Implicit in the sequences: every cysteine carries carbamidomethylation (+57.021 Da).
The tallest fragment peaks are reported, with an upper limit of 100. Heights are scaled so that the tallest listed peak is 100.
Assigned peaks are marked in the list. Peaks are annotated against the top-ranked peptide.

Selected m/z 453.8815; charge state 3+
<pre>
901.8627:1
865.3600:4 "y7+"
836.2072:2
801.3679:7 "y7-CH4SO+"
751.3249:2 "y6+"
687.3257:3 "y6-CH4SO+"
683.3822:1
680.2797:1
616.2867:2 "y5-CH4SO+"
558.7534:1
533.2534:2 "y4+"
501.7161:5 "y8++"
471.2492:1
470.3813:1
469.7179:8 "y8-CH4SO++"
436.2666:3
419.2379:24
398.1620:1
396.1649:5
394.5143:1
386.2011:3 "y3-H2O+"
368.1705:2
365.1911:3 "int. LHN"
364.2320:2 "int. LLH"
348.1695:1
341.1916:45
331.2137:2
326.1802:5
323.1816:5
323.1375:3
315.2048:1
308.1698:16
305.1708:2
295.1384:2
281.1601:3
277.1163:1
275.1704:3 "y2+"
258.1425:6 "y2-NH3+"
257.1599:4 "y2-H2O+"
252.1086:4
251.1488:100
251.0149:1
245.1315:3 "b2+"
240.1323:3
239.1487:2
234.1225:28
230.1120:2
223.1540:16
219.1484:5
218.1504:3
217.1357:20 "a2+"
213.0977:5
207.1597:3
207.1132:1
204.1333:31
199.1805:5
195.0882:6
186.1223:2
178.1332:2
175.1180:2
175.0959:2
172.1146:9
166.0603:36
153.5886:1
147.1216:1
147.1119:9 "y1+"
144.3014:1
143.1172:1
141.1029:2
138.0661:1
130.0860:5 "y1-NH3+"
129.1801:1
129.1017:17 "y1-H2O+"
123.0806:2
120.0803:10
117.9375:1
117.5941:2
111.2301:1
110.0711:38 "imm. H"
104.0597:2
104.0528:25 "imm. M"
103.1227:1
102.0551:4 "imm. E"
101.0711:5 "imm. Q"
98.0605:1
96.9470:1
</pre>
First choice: MLLHNAM(ox)EEQK [secure, 99%]
PTMs: oxidation on M7; Elemental formula: C56H94N16O19S2; Bonds covered: 7 of 10; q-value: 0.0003

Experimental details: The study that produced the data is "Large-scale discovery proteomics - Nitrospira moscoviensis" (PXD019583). Biological source: Nitrospira moscoviensis. The sample: run type: fraction series; strain: M-1; genome: NZ_CP011801.1; material: cells; medium: NOB mineral salts medium with nitrite; setting: membrane bioreactor, steady state; extract: soluble protein fraction, high pH reversed-phase fractionated; fraction: high pH fraction 4. Enzymatic digestion was performed using trypsin. MS instrument: Q Exactive.